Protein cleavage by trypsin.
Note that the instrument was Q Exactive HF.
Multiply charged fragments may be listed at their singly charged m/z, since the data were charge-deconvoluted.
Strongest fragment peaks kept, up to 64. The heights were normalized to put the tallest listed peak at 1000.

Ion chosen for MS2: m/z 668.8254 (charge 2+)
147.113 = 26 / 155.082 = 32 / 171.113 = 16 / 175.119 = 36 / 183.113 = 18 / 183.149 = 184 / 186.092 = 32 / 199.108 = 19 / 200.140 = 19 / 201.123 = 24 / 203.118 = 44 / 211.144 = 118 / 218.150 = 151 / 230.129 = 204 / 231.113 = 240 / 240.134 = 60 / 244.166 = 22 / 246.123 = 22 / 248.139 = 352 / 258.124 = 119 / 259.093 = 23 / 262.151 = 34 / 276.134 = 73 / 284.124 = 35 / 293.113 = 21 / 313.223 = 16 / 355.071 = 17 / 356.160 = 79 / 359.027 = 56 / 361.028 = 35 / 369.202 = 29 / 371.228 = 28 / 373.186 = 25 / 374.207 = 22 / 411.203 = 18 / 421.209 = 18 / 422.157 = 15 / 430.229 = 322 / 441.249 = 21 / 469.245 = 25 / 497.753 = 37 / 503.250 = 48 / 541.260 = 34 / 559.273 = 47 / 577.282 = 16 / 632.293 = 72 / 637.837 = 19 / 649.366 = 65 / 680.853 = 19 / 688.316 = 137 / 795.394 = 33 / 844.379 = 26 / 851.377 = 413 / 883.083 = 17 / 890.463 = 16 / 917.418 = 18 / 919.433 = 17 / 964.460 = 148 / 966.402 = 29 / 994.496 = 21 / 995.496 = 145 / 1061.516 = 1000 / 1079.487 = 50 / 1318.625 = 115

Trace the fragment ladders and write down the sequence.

The neutral mass calculated from the precursor m/z 668.8254 and charge 2+ is 1335.636 Da.

The y ions, taken from the C-terminus, build up from water plus a proton (19.018):
y1 147.113: +128.095 = K
y2 218.150: +71.037 = A
y4 430.229: +212.079 = a gap that may be D + P (this step gives no order)
y5 559.273: +129.044 = E
y6 688.316: +129.043 = E
y7 851.377: +163.061 = Y
y8 964.460: +113.083 = L/I
y9 1061.516: +97.056 = P
Interval from the last y ion to the full peptide (MH+): 275.13 = a gap that may be F + Q, or K + M(+15.99) (this step gives no order)

b-ion ladder, read starting at the N-terminus, from a single proton (1.007):
b2 276.134: +275.127 = a gap that may be F + Q, or K + M(+15.99) (this step gives no order)
b3 373.186: +97.052 = P

Result: [275.127]PLYEE[212.079]AK, incomplete where a mass is shown. Leu and Ile weigh the same, so both are written L.

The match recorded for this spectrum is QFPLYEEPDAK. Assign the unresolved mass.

QF weighs 275.127, for the gap of 275.127.
PD weighs 212.080, for the gap of 212.079.
Calculated mass 1335.635 Da; observed 1335.636 Da.

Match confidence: confident
Identified fragments: {"y1": 147.113, "y2": 218.150, "y4": 430.229, "y5": 559.273, "y6": 688.316, "y7": 851.377, "y8": 964.460, "y9": 1061.516, "b2": 276.134, "b3": 373.186, "y2-H2O": 200.140, "y2-NH3": 201.123, "y5-H2O": 541.260, "b2-H2O": 258.124, "b3-NH3": 356.160, "b4-NH3": 469.245, "a2": 248.139, "PL-CO internal": 183.149, "PL internal": 211.144, "EE internal": 259.093, "PDA internal": 284.124, "YE internal": 293.113, "PLY internal": 374.207, "YEE internal": 422.157, "PLYE internal": 503.250, "PLYEE internal": 632.293}